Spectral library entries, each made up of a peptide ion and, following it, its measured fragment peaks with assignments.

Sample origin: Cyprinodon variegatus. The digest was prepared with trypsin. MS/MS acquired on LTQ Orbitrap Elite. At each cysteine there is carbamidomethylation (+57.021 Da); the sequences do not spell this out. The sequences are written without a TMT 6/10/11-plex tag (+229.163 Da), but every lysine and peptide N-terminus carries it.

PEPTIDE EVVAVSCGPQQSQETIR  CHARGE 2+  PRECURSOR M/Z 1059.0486
175.119 281 (y1), 226.119 100 (PQ internal), 230.170 501 (cleaved tag), 251.248 522,
255.249 528, 255.261 452, 257.256 148, 257.268 236,
261.269 190, 270.180 79 (VVA internal), 283.140 74 (GPQ internal), 288.202 77 (y2),
305.091 87 (SCG internal), 331.218 464 (a1), 354.176 93 (PQQ internal), 358.210 63,
359.213 999 (b1), 389.251 102 (y3), 407.742 60, 429.089 221,
430.286 280 (a2), 441.207 63 (PQQS internal), 458.281 656 (b2), 518.295 69 (y4),
529.352 124 (a3), 557.349 673 (b3), 574.386 64, 600.389 69 (a4),
628.386 664 (b4), 715.224 68, 727.454 225 (b5), 733.386 106 (y6),
769.733 56, 802.965 58, 902.914 59, 906.245 64,
940.532 75, 992.507 58, 1000.147 71, 1002.384 59,
1031.534 129 (b8), 1046.875 61, 1072.360 83, 1130.336 61,
1143.569 125 (y10), 1303.597 164 (y11), 1388.931 67, 1390.646 350 (y12),
1443.091 65, 1489.695 217 (y13), 1490.875 61, 1560.752 309 (y14),
1561.727 183, 1602.263 78, 1660.795 167, 1663.398 98,
1705.632 93, 1886.933 84, 1915.873 87, 1927.915 92,
1943.924 89, 1959.920 331, 1960.964 353, 2117.076 205 (prec)
Confidence: 99%

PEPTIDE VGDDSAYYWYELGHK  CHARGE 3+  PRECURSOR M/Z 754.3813
107.147 58, 110.071 130 (imm H), 136.076 999 (imm Y), 148.149 57,
159.092 803 (imm W), 166.376 55, 167.093 77, 173.358 55,
174.565 54, 177.103 56, 209.655 65, 229.118 71,
230.170 514 (cleaved tag), 237.193 57, 251.248 361, 253.242 401,
255.248 495, 255.261 356, 257.172 166 (y2++), 257.256 187,
261.269 153, 274.106 57 (DSA internal), 279.961 57, 285.683 65 (y3++),
322.156 109, 327.184 69, 327.244 70, 342.115 63,
376.276 466 (y1), 407.743 65, 429.089 360, 451.935 65,
464.067 71, 513.335 143 (y2), 522.643 68, 559.059 66,
570.357 320 (y3), 574.076 71, 577.761 65, 616.312 381 (b4),
634.669 88, 683.439 210 (y4), 695.905 72, 703.348 449 (b5),
746.388 339 (a6), 774.383 629 (b6), 801.819 72, 859.193 72,
909.448 387 (a7), 920.525 92, 937.446 558 (b7), 952.613 77,
975.538 92 (y6), 1100.514 284 (b8), 1114.433 110, 1135.243 91,
1286.610 97 (b9), 1299.906 87, 1304.448 94, 1338.523 89,
1382.843 101, 1668.105 158, 1835.262 112, 1989.599 115
Confidence: 99%